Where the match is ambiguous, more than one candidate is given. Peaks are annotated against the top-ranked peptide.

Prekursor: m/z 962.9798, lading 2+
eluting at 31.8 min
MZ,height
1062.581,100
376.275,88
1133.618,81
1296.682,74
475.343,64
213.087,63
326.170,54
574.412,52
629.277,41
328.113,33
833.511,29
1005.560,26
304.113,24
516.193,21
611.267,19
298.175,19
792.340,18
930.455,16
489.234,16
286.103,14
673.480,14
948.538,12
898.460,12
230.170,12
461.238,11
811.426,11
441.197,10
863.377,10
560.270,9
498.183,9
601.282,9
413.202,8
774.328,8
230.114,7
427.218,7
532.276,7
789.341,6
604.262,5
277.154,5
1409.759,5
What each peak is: {"376.28": "y1 +K[+229.1629]", "475.34": "y2 +V", "574.41": "y3 +V", "673.48": "y4 +V", "833.51": "y5 +C[+57.0215]", "948.54": "y6 +D", "1005.56": "y7 +G", "1062.58": "y8 +G", "1133.62": "y9 +A", "1296.68": "y10 +Y", "1409.76": "y11 +I", "811.43": "y13(2+) +PD", "304.11": "b3 +TSD", "516.19": "b5 +PD", "629.28": "b6 +I", "792.34": "b7 +Y", "863.38": "b8 +A", "286.10": "b3-18", "498.18": "b5-18", "611.27": "b6-18", "774.33": "b7-18", "601.28": "a6", "213.09": "int DP", "277.15": "int IY", "326.17": "int PDI", "328.11": "int DPD", "441.20": "int DPDI", "489.23": "int PDIY", "560.27": "int PDIYA", "230.17": "whole tag"}
Possible peptides:
- TSDPDIYAGGDC[+57.0215]VVVK[+229.1629]	high, 99%
Elemental formula: C80[13C]4H134N19[15N]O29S
Calculated mass: 1923.9451 Da
Precursor error: -0.0 ppm
Intensity explained: 91%
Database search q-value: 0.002
Measured neutral mass: 1923.945 Da
Residues whose order the peaks leave open: T1-D3, P4-D5

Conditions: Sample source (organism): Oceanidesulfovibrio marinus. Sample conditions: run type: fraction series; strain: CS1; material: cells. Proteolytic enzyme: trypsin. Recorded with HCD fragmentation (instrument: Q Exactive Plus).